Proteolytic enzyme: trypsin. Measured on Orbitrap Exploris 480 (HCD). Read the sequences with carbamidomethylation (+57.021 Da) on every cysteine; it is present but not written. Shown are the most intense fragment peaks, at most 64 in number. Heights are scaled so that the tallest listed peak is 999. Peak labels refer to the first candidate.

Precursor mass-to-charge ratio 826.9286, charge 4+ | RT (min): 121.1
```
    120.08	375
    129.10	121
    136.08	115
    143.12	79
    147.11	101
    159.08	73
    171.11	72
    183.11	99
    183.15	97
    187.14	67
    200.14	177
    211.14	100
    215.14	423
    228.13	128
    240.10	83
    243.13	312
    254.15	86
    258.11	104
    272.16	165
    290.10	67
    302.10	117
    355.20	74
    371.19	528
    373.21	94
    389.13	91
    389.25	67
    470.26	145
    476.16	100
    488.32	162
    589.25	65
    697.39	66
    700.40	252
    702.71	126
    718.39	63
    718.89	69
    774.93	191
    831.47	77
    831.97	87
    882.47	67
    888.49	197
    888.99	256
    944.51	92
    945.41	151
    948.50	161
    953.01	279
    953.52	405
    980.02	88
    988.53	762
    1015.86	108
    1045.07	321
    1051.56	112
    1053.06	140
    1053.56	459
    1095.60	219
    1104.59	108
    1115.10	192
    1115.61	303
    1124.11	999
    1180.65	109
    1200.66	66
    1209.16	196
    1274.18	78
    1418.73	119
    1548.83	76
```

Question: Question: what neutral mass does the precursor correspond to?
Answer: 3303.685 Da, which is the difference m/z − 1.00728 multiplied by 4.

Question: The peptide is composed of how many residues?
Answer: 30 residues.

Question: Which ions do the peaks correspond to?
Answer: 147.11 (y1+), 389.25 (y3+), 488.32 (y4+), 700.40 (y6+), 718.39 (y12++), 774.93 (y13++), 831.47 (y14++), 888.49 (y15++), 953.01 (y16++), 988.53 (y17++), 1045.07 (y18++), 1095.60 (y19++), 1124.11 (y20++), 1180.65 (y21++), 1209.16 (y22++), 243.13 (b2+), 371.19 (b3+), 470.26 (b4+), 945.41 (b9+), 129.10 (y1-H2O+), 948.50 (y8-H2O+), 1104.59 (y9-H2O+), 1418.73 (y12-NH3+), 980.02 (y17-NH3++), 1115.10 (y20-H2O++), 215.14 (a2+), 143.12 (int. GI-CO), 159.08 (int. GT), 171.11 (int. GI), 200.14 (int. QV-CO), 228.13 (int. QV), 240.10 (int. EQ-H2O), 254.15 (int. IGT-H2O), 258.11 (int. EQ), 272.16 (int. IGT), 290.10 (int. SSD), 302.10 (int. DEG), 389.13 (int. SDEG), 718.89 (y12++ iso1), 831.97 (y14++ iso1), 888.99 (y15++ iso1), 953.52 (y16++ iso1), 1115.61 (y20-H2O++ iso1)

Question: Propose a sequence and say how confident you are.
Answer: LEQVSSDEGIGTLAENLLEALREHPDVNKK
Confidence: secure
Other possibilities: -

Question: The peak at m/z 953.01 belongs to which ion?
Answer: For m/z 953.01, the assignment is y16++: the last 16 residues (ENLLEALREHPDVNKK), charge 2+.